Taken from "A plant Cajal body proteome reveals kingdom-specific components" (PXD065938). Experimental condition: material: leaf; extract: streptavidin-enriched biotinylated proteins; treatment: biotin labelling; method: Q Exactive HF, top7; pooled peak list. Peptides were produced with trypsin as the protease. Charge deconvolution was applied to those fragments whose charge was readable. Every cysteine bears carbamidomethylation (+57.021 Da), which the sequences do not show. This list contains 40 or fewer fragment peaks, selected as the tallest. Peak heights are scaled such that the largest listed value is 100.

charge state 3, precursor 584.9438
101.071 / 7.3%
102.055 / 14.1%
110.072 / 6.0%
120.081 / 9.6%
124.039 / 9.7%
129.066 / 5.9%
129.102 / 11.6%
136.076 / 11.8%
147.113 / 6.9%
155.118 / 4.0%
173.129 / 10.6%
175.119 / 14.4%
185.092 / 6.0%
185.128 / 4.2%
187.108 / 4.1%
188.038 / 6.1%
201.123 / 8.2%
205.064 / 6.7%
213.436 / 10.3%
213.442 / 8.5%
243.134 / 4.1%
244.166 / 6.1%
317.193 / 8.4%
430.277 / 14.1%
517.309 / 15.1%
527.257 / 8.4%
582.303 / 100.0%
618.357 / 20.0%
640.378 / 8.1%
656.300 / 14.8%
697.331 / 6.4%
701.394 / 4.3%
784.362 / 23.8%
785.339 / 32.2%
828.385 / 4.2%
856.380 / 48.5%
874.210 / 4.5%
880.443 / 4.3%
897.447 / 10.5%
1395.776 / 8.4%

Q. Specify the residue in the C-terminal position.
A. R, that is, arginine.

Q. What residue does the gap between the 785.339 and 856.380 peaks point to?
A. The step is 71.041; alanine (A) has residue mass 71.037 and matches it.

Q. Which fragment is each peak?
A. y1 = 175.119 | y4 = 582.303 | y5 = 697.331 | y6 = 784.362 | y7 = 897.447 | b5 = 527.257 | b6 = 656.300 | b7 = 785.339 | b8 = 856.380 | a8 = 828.385 | int LS-CO = 173.129 | int PS = 185.092 | int AL = 185.128 | int LS = 201.123 | imm E = 102.055 | imm F = 120.081 | imm Y = 136.076

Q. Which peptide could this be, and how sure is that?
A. DRPSAEEALSDPYFR, firm

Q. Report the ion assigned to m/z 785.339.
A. Ion b7 is the peak at m/z 785.339: the first 7 residues (DRPSAEE), charge 1+.

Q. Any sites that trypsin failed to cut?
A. It has none.

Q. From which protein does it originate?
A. mitogen-activated protein kinase (LOC104245724, A0A1U7Y6D2, Nicotiana sylvestris), residues 380 to 394 (not unique: other genes encoding it, 1).